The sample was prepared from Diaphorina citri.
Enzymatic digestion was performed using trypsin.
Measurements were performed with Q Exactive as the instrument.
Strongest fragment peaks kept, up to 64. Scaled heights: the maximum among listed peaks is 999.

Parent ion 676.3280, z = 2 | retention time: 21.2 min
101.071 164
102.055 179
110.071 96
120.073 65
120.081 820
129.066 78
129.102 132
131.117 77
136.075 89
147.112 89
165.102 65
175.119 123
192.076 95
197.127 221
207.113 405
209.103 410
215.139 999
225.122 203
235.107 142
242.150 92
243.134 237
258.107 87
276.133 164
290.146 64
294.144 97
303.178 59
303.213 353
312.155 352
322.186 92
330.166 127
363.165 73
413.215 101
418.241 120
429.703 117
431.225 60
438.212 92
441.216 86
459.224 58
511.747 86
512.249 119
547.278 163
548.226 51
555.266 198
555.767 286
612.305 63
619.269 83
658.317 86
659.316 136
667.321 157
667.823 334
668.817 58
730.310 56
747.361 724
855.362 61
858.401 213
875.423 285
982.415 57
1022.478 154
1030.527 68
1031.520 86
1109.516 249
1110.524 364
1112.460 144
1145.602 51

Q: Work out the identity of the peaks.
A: 101.071 = imm. Q | 102.055 = a1 | 120.081 = imm. F | 129.102 = y1-H2O | 147.112 = y1 | 207.113 = internal-SF-CO | 215.139 = a2 | 225.122 = b2-H2O | 235.107 = internal-SF | 243.134 = b2 | 276.133 = internal-FQ | 303.213 = y2 | 312.155 = b3-H2O | 330.166 = b3 | 363.165 = internal-SFQ | 418.241 = y3 | 429.703 = y7-NH3^2+ | 438.212 = y7^2+ | 459.224 = b4-H2O | 511.747 = y8^2+ | 547.278 = y4 | 555.266 = y9^2+ | 658.317 = b6-H2O | 667.321 = precursor-H2O^2+ | 667.823 = precursor-NH3^2+ | 747.361 = y6 | 858.401 = y7-NH3 | 875.423 = y7 | 1022.478 = y8 | 1109.516 = y9

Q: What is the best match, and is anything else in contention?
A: ELSFQAEEDRK
Conf.: very high

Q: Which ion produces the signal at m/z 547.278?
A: You are looking at y4 at m/z 547.278, which corresponds to the last 4 residues (EDRK), charge 1+.

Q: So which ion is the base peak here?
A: Peak m/z 215.139 -> a2: the first 2 residues (EL), charge 1+, minus CO.